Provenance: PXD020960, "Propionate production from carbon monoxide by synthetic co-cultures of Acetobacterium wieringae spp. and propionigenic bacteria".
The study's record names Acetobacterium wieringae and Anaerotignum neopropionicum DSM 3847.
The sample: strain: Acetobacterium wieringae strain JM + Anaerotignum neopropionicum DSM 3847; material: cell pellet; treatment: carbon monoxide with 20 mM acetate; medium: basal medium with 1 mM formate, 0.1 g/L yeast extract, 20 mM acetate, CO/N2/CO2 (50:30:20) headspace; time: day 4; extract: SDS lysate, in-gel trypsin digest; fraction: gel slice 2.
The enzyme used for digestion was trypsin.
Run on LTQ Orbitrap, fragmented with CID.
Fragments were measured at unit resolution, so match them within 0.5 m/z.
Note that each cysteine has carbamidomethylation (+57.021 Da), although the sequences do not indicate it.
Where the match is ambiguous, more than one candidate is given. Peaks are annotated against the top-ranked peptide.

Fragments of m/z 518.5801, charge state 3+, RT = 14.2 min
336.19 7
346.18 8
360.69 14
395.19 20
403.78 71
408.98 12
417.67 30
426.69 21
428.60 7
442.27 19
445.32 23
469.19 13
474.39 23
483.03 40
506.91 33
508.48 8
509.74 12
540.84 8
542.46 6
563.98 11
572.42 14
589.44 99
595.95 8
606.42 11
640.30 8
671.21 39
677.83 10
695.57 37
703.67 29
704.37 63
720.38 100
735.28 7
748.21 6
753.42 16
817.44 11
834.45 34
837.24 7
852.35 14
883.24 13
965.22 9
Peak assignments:
* 336.19 = b6^2
* 346.18 = y3
* 360.69 = y6^2
* 408.98 = b7-18^2
* 417.67 = b7^2
* 442.27 = y7^2
* 474.39 = y4
* 483.03 = b8^2
* 506.91 = y8^2
* 540.84 = b9^2
* 542.46 = b5
* 563.98 = y9^2
* 589.44 = y5
* 595.95 = b10-18^2
* 640.30 = b11^2
* 671.21 = b6
* 677.83 = y11^2
* 695.57 = b12-18^2
* 704.37 = b12^2
* 720.38 = y6
* 834.45 = b7
Top candidate: AKEVNEYMDQAQK [99%]
Elemental formula: C65H104N18O24S | Precursor error: -0.4 ppm | Backbone bonds with an ion: 10 of 12 | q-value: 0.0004 | Stretches of unproven order: A1-K2, E3-V4